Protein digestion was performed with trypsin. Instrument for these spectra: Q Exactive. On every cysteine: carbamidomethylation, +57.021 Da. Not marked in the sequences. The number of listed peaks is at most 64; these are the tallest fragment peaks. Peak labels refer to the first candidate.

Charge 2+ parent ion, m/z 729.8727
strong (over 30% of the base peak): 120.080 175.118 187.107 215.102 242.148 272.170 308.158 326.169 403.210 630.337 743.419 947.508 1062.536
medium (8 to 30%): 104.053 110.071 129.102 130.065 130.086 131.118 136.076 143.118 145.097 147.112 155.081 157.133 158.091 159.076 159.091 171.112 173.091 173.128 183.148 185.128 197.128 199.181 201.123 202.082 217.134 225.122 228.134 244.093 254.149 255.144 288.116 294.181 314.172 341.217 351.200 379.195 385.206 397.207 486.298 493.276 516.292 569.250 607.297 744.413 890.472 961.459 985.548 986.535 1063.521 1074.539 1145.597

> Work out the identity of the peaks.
{"imm M": 104.053, "imm F": 120.080, "internal TA-CO": 145.097, "internal TA-H2O": 155.081, "y1-NH3": 158.091, "internal TA": 173.091, "y1": 175.118, "a2": 197.128, "b2": 225.122, "internal LN": 228.134, "internal ADG": 244.093, "y2-NH3": 255.144, "y2": 272.170, "internal TAD": 288.116, "b3-H2O": 308.158, "b3": 326.169, "internal LNL": 341.217, "b4-H2O": 379.195, "b4": 397.207, "y3": 403.210, "y4": 516.292, "b6": 569.250, "y5": 630.337, "y6": 743.419, "y8": 947.508, "y9": 1062.536}

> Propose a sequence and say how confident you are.
(-17.03)-QLTADGFLNLMPR, probability 99%

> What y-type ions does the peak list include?
y1, y2, y3, y4, y5, y6, y8 and y9.